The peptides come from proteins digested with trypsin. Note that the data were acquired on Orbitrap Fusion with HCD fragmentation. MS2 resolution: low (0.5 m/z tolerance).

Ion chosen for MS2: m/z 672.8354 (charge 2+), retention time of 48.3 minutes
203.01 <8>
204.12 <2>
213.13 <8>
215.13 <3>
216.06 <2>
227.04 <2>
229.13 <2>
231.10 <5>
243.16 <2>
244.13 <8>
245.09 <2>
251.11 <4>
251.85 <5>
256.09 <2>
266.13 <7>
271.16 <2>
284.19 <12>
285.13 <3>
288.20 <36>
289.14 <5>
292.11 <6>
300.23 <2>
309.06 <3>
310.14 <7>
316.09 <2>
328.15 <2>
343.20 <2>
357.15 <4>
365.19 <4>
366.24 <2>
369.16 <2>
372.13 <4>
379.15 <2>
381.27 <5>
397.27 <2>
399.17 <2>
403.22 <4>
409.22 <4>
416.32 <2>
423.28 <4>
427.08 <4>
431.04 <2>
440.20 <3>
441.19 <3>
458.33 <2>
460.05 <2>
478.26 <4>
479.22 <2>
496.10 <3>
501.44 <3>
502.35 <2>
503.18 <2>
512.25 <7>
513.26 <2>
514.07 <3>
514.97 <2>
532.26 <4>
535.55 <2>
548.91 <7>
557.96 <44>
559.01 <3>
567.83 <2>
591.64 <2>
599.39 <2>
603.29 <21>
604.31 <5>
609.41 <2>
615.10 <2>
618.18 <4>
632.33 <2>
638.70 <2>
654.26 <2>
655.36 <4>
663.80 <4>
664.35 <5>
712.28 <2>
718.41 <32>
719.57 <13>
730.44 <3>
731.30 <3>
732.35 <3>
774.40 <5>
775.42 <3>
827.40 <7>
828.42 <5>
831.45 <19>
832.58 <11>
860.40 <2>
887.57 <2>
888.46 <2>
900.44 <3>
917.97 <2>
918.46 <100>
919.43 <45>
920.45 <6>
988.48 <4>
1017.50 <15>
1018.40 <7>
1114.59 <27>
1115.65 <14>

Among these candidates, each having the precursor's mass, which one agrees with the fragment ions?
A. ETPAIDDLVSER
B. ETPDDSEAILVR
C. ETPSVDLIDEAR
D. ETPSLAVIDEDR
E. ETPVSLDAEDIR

Best fit: E

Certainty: firm, 99%
What each peak is: {"b2-H2O": 213.13, "b2": 231.10, "y2": 288.20, "b3-H2O": 310.14, "b3": 328.15, "a4": 399.17, "y3": 403.22, "b4-H2O": 409.22, "y4": 532.26, "y10 2+": 557.96, "y5": 603.29, "y5 iso1": 604.31, "b6-H2O": 609.41, "y6": 718.41, "y6 iso1": 719.57, "y7": 831.45, "y7 iso1": 832.58, "y8-H2O": 900.44, "y8": 918.46, "y8 iso1": 919.43, "y9": 1017.50, "y9 iso1": 1018.40, "y10": 1114.59, "y10 iso1": 1115.65}